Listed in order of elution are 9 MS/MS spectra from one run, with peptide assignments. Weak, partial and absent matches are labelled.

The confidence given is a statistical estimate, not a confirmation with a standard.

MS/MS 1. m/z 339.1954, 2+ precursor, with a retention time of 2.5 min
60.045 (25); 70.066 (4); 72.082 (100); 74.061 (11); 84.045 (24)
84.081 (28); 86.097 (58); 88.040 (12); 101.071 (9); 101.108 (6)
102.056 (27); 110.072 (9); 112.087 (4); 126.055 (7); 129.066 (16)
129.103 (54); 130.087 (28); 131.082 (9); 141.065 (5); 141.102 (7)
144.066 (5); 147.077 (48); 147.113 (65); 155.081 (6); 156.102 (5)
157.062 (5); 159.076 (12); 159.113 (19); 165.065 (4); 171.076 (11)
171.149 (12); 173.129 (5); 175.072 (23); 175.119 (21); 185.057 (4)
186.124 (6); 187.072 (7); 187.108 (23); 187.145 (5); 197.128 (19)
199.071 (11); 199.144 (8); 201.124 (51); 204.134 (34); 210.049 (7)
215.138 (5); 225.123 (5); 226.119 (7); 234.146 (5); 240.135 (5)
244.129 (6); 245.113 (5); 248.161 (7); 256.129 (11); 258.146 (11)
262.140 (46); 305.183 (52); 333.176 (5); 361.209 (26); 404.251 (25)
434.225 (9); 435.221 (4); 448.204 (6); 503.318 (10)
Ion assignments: none made
Best hit: unassigned
Measured neutral mass: 676.376 Da

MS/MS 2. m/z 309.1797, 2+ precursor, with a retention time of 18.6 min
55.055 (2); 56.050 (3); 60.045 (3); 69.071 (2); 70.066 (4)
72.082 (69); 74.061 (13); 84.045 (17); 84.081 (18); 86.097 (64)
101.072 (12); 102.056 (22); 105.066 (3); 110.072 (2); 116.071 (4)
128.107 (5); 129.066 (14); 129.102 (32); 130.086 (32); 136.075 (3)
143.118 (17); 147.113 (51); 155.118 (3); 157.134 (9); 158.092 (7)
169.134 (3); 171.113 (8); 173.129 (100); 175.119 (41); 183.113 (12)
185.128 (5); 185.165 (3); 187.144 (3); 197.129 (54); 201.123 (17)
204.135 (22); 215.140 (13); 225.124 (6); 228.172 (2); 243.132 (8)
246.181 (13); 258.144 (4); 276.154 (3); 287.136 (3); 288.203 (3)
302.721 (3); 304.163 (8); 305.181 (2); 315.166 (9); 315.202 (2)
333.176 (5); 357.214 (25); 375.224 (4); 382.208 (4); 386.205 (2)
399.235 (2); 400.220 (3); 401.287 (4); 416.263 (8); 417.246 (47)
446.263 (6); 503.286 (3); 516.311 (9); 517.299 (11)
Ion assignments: none made
Best hit: no peptide assigned
Measured neutral mass: 616.345 Da

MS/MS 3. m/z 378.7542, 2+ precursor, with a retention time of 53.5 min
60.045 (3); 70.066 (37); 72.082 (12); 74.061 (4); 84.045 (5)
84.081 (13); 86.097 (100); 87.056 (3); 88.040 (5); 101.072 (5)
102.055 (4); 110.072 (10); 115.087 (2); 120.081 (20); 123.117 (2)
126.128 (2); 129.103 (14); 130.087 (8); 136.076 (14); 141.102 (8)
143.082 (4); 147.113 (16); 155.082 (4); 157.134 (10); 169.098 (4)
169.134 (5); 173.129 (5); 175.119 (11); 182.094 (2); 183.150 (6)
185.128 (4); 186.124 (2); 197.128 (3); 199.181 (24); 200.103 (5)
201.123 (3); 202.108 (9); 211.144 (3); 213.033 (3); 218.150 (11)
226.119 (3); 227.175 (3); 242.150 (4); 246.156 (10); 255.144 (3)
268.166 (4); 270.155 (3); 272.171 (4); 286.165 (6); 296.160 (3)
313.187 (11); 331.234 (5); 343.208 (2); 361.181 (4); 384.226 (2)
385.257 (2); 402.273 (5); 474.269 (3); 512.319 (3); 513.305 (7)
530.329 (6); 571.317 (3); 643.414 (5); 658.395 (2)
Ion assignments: 84.05 = Imm-Q-NH3 | 84.08 = Imm-K-NH3 | 86.10 = Imm-L/I | 101.07 = Imm-Q | 129.10 = y1-H2O | 130.09 = y1-NH3 | 147.11 = y1 | 199.18 = a2 | 201.12 = y2-NH3 | 218.15 = y2 | 227.18 = b2 | 313.19 = int. LQA | 331.23 = y3 | 384.23 = int. QAIA | 402.27 = y4 | 513.31 = y5-NH3 | 530.33 = y5 | 643.41 = y6
Best hit: LLQAIAK - 0.98
Monoisotopic mass: 755.4905 Da | Share of listed intensity explained: 48% | Measured neutral mass: 755.494 Da

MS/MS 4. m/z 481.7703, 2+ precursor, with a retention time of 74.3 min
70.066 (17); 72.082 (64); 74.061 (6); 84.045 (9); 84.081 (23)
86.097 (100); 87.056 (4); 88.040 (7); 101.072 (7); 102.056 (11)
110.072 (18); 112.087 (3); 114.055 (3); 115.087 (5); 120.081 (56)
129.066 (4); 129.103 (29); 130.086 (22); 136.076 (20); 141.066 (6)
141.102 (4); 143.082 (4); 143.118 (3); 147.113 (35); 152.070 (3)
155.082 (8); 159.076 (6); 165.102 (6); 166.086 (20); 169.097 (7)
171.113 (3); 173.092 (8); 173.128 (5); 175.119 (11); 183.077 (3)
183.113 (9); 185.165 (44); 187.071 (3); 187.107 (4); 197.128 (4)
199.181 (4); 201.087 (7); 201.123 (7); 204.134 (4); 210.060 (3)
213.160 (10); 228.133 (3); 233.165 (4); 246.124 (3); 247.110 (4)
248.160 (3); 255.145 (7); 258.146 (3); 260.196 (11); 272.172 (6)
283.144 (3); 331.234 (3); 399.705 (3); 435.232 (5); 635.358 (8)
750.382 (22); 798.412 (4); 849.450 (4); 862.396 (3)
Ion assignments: 70.07 = Imm-P | 72.08 = Imm-V | 86.10 = Imm-L/I | 88.04 = Imm-D | 112.09 = Imm-R-NH3 | 136.08 = Imm-Y | 173.13 = int. SI-CO | 175.12 = y1 | 183.11 = int. SI-H2O | 185.17 = a2 | 201.12 = int. SI | 213.16 = b2 | 255.15 = y2-NH3 | 272.17 = y2 | 435.23 = y3 | 635.36 = y5 | 750.38 = y6 | 849.45 = y7
Best hit: LVDSIYPR - 0.75
Measured neutral mass: 961.526 Da

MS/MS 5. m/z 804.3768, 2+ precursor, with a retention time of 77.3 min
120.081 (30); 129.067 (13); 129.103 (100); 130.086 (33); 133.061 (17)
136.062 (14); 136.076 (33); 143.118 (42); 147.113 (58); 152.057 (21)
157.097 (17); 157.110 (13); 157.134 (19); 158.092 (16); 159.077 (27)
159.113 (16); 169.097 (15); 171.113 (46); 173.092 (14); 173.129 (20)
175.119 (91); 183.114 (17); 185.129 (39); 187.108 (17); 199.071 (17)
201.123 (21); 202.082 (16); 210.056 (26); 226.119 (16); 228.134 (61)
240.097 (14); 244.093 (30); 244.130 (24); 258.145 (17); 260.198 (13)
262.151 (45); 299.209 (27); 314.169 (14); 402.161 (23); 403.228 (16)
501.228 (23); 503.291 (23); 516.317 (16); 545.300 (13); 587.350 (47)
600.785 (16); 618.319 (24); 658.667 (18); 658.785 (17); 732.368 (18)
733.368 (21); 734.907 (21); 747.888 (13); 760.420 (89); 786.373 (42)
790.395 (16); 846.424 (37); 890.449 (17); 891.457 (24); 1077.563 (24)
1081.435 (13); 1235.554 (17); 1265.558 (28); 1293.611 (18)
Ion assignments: none made
Best hit: none found
Measured neutral mass: 1606.739 Da

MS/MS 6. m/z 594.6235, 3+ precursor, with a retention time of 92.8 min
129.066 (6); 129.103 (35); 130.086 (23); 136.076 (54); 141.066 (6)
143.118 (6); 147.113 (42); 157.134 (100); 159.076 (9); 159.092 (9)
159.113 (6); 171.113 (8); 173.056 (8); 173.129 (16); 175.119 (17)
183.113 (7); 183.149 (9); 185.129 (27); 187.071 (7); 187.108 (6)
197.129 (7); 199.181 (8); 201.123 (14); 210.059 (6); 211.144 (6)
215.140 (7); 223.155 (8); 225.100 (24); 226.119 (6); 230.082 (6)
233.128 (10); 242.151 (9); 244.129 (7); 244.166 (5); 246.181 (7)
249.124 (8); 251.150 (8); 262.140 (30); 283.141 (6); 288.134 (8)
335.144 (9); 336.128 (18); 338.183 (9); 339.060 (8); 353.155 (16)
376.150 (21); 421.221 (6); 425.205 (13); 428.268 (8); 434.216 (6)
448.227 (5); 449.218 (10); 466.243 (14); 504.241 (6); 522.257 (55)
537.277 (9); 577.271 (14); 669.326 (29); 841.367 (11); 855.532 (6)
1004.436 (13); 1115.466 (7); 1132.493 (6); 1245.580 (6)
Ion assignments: none made
Best hit: no peptide assigned
Measured neutral mass: 1780.849 Da

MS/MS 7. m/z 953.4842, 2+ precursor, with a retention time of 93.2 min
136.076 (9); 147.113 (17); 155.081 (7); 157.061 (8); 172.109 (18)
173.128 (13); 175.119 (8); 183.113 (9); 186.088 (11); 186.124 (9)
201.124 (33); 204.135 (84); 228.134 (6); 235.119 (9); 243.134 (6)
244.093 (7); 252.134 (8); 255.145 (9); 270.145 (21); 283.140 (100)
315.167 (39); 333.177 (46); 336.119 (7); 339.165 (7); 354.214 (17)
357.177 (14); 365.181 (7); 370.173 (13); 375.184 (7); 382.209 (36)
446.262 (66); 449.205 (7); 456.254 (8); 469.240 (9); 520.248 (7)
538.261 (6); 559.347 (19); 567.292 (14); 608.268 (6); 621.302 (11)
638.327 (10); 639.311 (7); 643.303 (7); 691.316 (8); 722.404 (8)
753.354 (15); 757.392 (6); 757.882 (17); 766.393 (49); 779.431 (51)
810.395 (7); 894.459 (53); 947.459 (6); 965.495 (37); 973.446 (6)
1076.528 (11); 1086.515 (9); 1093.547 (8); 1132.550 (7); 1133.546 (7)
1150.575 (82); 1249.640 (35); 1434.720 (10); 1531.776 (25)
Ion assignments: none made
Best hit: unknown
Measured neutral mass: 1904.954 Da

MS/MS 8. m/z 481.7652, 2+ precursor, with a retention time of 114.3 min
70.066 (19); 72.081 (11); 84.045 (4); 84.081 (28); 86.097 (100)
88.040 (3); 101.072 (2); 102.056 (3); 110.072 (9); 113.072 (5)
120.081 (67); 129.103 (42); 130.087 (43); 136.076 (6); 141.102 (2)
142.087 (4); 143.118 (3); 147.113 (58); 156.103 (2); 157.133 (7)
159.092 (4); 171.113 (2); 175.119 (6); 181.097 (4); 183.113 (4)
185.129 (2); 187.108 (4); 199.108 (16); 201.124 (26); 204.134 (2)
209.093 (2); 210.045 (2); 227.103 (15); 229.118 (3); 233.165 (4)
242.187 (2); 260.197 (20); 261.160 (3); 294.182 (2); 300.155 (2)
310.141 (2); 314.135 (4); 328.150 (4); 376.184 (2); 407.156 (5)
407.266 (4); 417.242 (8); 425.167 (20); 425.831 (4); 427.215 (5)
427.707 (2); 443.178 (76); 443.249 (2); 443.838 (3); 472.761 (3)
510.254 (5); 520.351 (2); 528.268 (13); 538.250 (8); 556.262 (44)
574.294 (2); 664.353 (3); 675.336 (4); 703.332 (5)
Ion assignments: 70.07 = Imm-P | 84.05 = Imm-E-H2O | 84.08 = Imm-K-NH3 | 86.10 = Imm-L/I | 88.04 = Imm-D | 102.06 = a1 | 120.08 = Imm-F | 129.10 = y1-H2O | 130.09 = y1-NH3 | 147.11 = y1 | 233.17 = int. LF-CO | 242.19 = y2-H2O | 260.20 = y2 | 261.16 = int. LF | 314.14 = int. TDP | 407.27 = y3 | 417.24 = y7(2+) | 425.17 = b4-H2O | 443.18 = b4 | 472.76 = prec-H2O(2+) | 520.35 = y4 | 528.27 = a5 | 538.25 = b5-H2O | 556.26 = b5 | 675.34 = a6 | 703.33 = b6
Best hit: ETDPLFLK - 0.40
Measured neutral mass: 961.516 Da

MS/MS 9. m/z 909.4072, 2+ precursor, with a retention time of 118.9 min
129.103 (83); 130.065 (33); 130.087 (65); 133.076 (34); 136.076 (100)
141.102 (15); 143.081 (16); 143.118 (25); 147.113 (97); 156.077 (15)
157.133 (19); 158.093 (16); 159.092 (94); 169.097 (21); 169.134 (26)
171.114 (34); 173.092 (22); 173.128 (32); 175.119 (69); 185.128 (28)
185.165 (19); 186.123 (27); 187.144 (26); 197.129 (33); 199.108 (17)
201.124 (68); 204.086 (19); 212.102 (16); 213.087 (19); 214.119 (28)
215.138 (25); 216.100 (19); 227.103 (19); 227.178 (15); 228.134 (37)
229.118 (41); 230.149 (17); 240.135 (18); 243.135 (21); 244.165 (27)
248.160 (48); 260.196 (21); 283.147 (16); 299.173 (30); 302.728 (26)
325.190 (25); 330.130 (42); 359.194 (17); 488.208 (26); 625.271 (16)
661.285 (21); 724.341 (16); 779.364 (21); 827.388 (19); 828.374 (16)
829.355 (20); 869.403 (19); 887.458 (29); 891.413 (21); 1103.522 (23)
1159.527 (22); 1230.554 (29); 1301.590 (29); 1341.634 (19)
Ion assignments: none made
Best hit: unknown
Measured neutral mass: 1816.800 Da

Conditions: The study covers Caenorhabditis elegans and Homo sapiens. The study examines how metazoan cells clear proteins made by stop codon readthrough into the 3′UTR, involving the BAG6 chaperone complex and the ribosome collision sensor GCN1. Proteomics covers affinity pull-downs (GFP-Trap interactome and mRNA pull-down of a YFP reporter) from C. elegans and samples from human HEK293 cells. Digested with trypsin. Setup: Q Exactive HF, HCD.